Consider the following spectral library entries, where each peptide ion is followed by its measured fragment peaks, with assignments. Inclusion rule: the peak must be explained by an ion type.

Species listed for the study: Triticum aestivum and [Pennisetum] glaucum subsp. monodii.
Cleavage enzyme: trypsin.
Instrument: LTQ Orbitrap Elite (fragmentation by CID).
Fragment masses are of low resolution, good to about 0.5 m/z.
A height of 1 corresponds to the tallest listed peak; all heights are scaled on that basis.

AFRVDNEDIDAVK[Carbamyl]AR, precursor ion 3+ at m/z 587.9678
(246.20 | 0.112) = y(2)+;(258.76 | 0.077) = y(4)++;(417.28 | 0.711) = y(3)+;(418.18 | 0.130) = y(3)+ iso1;(474.28 | 0.386) = b(4)+ or b(8)++;(499.35 | 0.124) = y(4)-NH3+;
(516.76 | 0.855) = y(4)+;(624.04 | 0.595) = b(11)++;(664.62 | 0.174) = b(12)-H2O++;(673.47 | 0.279) = b(12)++;(702.49 | 1.000) = y(6)+;(759.17 | 0.271) = b(13)++;
(815.64 | 0.079) = y(7)+;(832.55 | 0.102) = b(7)+;(947.54 | 0.497) = b(8)+;(948.56 | 0.134) = b(8)+ iso1;(1246.68 | 0.071) = b(11)+
Match probability: 90%